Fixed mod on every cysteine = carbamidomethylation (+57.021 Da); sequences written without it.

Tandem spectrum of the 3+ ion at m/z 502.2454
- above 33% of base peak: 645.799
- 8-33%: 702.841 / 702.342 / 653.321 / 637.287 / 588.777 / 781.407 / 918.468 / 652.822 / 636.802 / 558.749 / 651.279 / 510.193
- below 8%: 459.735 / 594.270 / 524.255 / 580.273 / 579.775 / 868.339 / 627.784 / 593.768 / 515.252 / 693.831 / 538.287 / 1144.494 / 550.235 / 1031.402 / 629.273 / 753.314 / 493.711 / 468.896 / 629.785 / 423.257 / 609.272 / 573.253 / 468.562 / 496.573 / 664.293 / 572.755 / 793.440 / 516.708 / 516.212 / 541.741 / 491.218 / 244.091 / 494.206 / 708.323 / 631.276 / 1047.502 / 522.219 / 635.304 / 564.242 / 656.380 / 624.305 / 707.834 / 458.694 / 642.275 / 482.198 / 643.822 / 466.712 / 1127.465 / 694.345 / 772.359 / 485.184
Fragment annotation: int(NE) (244.091); y3 (423.257); y7^2 (459.735); y11^3 (468.562); y11^3+i (468.896); precursor-NH3^3 (496.573); int(NEEH) (510.193); y8-H2O^2 (515.252); int(KDDY) (522.219); y8^2 (524.255); y4 (538.287); b9^2 (541.741); y9-H2O^2 (579.775); y9-NH3^2 (580.273); y9^2 (588.777); y5-H2O (635.304); y10-H2O^2 (636.802); y10-NH3^2 (637.287); y10^2 (645.799); y5 (653.321); y11-NH3^2 (693.831); y11^2 (702.342); y11^2+i (702.841); y6 (781.407); y7 (918.468); y8 (1047.502)
Suggested sequence: TLNEEHKDDYLK - firm, 99%
Formula: C65H101N17O24; Calculated monoisotopic mass: 1503.7205 Da; Matched intensity: 68%; Bonds covered: 9 of 11; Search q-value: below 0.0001; Precursor neutral mass: 1503.714 Da; Order taken from the database: Y10-K12

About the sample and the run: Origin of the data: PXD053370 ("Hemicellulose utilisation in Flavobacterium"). Sample: Flavobacterium sp. F52. Experimental condition: strain: DSM2064 (UW101); material: whole cells; medium: minimal A medium with xyloglucan. The sample was digested using trypsin. Measured on Orbitrap Fusion.